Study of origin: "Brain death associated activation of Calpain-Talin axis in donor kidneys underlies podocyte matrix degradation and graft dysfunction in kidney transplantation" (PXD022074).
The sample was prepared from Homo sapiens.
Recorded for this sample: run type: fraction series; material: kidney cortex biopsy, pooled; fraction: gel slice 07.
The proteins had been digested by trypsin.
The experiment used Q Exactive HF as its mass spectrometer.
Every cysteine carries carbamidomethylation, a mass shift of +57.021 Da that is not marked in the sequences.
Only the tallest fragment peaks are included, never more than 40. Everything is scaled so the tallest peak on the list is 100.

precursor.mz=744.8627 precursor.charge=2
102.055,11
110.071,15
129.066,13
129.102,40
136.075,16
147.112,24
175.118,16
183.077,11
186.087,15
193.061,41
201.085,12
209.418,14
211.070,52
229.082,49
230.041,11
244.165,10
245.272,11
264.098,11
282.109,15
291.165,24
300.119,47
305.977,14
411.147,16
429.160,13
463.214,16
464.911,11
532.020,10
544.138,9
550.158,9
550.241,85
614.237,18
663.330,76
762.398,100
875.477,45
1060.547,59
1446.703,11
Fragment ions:
y8: 762.40
y6: 550.24
y7: 663.33
y11: 1060.55
b2-H2O: 211.07
b2: 229.08
b3: 300.12
y9: 875.48
y1-H2O: 129.10
y1: 147.11
y3: 291.17
b6: 614.24
y5: 463.21
b4-H2O: 411.15
internal GQ: 186.09
b3-H2O: 282.11
b4: 429.16
internal GA: 129.07
a2: 201.09
immonium E: 102.06
Suggested sequence: [+42.0106]-EGAEGQIVLSGDSGK
Probability: 0.80
Close rivals: none found